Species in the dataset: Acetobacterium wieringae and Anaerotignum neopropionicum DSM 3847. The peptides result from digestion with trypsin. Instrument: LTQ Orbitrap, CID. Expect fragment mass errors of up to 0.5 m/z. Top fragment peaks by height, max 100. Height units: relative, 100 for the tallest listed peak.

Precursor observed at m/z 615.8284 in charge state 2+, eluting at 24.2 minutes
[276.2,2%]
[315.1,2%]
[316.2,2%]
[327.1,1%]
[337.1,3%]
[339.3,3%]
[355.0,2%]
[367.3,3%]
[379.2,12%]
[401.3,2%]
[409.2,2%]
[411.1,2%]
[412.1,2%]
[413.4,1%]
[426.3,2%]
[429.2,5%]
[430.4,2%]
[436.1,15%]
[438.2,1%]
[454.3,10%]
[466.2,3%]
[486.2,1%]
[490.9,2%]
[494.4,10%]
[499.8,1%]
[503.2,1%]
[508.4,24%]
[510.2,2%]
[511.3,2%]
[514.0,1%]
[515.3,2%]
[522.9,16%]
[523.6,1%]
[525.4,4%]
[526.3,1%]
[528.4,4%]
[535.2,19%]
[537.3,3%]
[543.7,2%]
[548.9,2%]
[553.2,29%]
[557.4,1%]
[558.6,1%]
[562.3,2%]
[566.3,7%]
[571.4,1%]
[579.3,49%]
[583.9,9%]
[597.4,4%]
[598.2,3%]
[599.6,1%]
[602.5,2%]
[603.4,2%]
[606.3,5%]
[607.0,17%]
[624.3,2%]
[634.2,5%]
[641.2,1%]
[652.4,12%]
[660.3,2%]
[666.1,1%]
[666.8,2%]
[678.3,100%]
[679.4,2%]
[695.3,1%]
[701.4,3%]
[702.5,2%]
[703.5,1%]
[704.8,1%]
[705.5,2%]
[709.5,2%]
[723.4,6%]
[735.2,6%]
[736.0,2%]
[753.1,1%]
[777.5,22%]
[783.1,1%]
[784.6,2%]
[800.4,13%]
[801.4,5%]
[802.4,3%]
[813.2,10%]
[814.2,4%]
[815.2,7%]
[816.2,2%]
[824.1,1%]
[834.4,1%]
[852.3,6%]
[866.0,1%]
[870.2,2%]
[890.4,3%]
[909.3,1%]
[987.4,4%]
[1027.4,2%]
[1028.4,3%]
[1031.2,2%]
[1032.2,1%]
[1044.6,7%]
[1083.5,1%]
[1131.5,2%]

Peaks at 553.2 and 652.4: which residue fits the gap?
Taking the difference yields 99.2, in agreement with valine (V), residue mass 99.1.

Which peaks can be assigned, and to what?
379.2 (y3 +GM[Oxidation]R), 508.4 (y4 +E), 579.3 (y5 +A), 678.3 (y6 +V), 777.5 (y7 +V), 890.4 (y8 +L), 987.4 (y9 +P), 494.4 (y9^2+), 1044.6 (y10 +G), 522.9 (y10^2+), 566.3 (y11^2+ +S), 454.3 (b5), 553.2 (b6 +V), 652.4 (b7 +V), 723.4 (b8 +A), 852.3 (b9 +E), 436.1 (b5-H2O), 535.2 (b6-H2O), 705.5 (b8-H2O), 426.3 (a5), 525.4 (a6), 607.0 (precursor-H2O^2+), 679.4 (y6 M+1)

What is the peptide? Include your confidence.
VSGPLVVAEGM[Oxidation]R
Match probability: 99%
Lower-ranked matches: none

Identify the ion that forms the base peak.
Assignment for m/z 678.3: y6, i.e. the last 6 residues (VAEGMR), charge 1+.

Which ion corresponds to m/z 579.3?
The identity of the m/z 579.3 peak is y5: the last 5 residues (AEGMR), charge 1+.

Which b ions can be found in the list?
b5, b6, b7, b8 and b9.

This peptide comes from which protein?
V-type ATP synthase alpha chain (ntpA, A0A136WD36, Anaerotignum neopropionicum), residues 9 to 20.